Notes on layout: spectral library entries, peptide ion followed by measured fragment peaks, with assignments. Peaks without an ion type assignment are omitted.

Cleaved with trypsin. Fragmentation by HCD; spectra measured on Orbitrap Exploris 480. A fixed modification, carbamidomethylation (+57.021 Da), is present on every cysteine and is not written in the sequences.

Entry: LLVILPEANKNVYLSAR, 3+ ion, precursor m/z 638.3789
136.076[2] [Imm-Y]
175.119[3] [y1]
185.165[14] [int. LV-CO]
199.107[3] [int. PE-CO]
199.180[46] [a2]
211.144[2] [int. LP]
213.159[21] [int. LV]
227.102[6] [int. PE]
227.175[45] [b2]
298.139[3] [int. PEA]
326.243[21] [b3]
333.187[3] [y3]
411.331[3] [a4]
412.182[2] [int. PEAN]
435.221[30] [int. YLSA]
439.327[7] [b4]
446.271[3] [y4]
540.278[2] [int. PEANK]
568.315[5] [y10(2+)]
609.334[9] [y5]
632.837[3] [y11(2+)]
672.849[10] [y12-NH3(2+)]
681.361[100] [y12(2+)]
708.402[4] [y6]
728.898[2] [y13-H2O(2+)]
729.391[4] [y13-NH3(2+)]
737.903[36] [y13(2+)]
794.445[20] [y14(2+)]
822.444[10] [y7]
843.979[30] [y15(2+)]
900.526[3] [y16(2+)]
950.539[4] [y8]
1064.586[5] [y9]
1135.624[5] [y10]
1264.662[3] [y11]
1361.716[19] [y12]
Confidence: 99%